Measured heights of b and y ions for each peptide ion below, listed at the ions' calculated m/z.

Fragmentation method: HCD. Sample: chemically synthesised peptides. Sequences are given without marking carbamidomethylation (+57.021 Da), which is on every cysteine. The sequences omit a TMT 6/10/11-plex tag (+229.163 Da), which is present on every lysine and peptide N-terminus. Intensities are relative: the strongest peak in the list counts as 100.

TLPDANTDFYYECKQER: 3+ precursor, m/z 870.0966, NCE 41
-----
(175.119 30) = y1+
(304.162 5) = y2+
(331.218 100) = b1+
(395.243 2) = y4++
(432.220 7) = y3+
(444.302 66) = b2+
(475.258 7) = y5++
(539.779 3) = y6++
(621.311 5) = y7++
(656.382 54) = b4+
(702.843 4) = y8++
(727.419 19) = b5+
(776.377 19) = y9++
(789.478 4) = y4+
(833.890 2) = y10++
(841.462 10) = b6+
(884.414 2) = y11++
(942.509 2) = b7+
(949.509 8) = y5+
(976.954 5) = y13++
(1057.536 17) = b8+
(1078.551 7) = y6+
(1082.994 3) = y15++
(1204.605 3) = b9+
(1241.615 9) = y7+
(1367.668 2) = b10+
(1404.678 5) = y8+
(1551.746 4) = y9+
-----

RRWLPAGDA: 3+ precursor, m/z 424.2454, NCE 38
-----
(205.082 62) = y2+
(262.103 2) = y3+
(271.690 30) = b2++
(364.730 33) = b3++
(386.271 22) = b1+
(421.272 54) = b4++
(430.193 8) = y5+
(469.798 63) = b5++
(505.316 79) = b6++
(533.827 97) = b7++
(591.341 100) = b8++
(728.452 3) = b3+
-----

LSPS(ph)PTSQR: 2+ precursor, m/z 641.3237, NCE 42
-----
(175.119 63) = y1+
(303.178 9) = y2+
(343.254 78) = b1+
(390.210 13) = y3+
(430.286 100) = b2+
(491.257 4) = y4+
(527.339 4) = b3+
(588.310 93) = y5+
-----

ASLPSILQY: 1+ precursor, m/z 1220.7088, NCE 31
-----
(301.207 14) = b1+
(310.140 3) = y2+
(388.239 49) = b2+
(423.224 2) = y3+
(501.323 100) = b3+
(598.376 7) = b4+
(685.408 54) = b5+
(720.393 22) = y6+
(798.492 62) = b6+
(833.477 3) = y7+
(911.576 56) = b7+
(1039.635 31) = b8+
-----

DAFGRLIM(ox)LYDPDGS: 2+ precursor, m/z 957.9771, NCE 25
-----
(345.197 4) = b1+
(375.151 12) = y4+
(416.234 2) = b2+
(490.178 4) = y5+
(563.303 1) = b3+
(631.860 2) = b9++
(653.241 1) = y6+
(713.392 5) = b10++
(766.325 1) = y7+
(770.905 100) = b11++
(819.432 1) = b12++
(876.945 27) = b13++
(905.456 4) = b14++
(1002.593 2) = b7+
(1540.803 2) = b11+
-----

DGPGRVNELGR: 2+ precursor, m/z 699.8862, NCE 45
-----
(175.119 100) = y1+
(232.140 21) = y2+
(345.197 51) = b1+
(345.224 28) = y3+
(356.701 8) = b5++
(402.219 30) = b2+
(422.243 10) = y7++
(463.256 7) = b7++
(474.267 11) = y4+
(499.271 12) = b3+
(527.791 98) = y10++
(556.293 18) = b4+
(588.310 26) = y5+
(612.830 4) = b10++
(687.378 40) = y6+
(712.394 4) = b5+
(811.462 3) = b6+
(1054.575 11) = y10+
-----